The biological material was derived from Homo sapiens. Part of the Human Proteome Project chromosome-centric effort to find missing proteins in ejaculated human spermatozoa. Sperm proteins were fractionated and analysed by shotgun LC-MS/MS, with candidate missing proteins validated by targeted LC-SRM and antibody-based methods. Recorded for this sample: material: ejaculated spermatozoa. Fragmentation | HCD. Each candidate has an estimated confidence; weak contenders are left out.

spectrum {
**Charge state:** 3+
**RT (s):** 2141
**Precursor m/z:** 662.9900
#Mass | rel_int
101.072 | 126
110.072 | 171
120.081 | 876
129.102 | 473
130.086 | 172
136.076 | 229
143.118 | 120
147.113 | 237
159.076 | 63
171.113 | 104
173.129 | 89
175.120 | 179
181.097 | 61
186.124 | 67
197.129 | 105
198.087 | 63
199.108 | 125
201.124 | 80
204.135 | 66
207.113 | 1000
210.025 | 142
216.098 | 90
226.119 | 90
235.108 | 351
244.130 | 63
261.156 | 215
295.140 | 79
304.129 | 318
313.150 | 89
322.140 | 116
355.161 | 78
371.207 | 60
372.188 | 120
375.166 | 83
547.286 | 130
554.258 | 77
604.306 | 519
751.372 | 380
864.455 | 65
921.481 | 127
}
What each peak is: 147.113 (y1) | 261.156 (y2) | 547.286 (y5) | 604.306 (y6) | 751.372 (y7) | 864.455 (y8) | 921.481 (y9) | 235.108 (b2) | 322.140 (b3) | 129.102 (y1-H2O) | 130.086 (y1-NH3) | 244.130 (y2-NH3) | 371.207 (y3-H2O) | 372.188 (y3-NH3) | 304.129 (b3-H2O) | 375.166 (b4-H2O) | 207.113 (a2) | 143.118 (GL-CO internal) | 159.076 (SA internal) | 171.113 (GL internal) | 181.097 (PT-H2O internal) | 198.087 (TN-H2O internal) | 199.108 (PT internal) | 216.098 (TN internal) | 295.140 (PTN-H2O internal) | 313.150 (PTN internal) | 101.072 (Imm-Q) | 120.081 (Imm-F)
Putative peptide: SFSAPTNTGTTGLFGGTQNK as its M+1 isotope
Probability: 85%
Close rivals: another sequence or form [15%]
Formula: C85H132N24O31
Cleavages seen: 9 of 19
Organism: Homo sapiens
Order not fixed by the main ion series: S1-F2, A4-T11, G16-Q18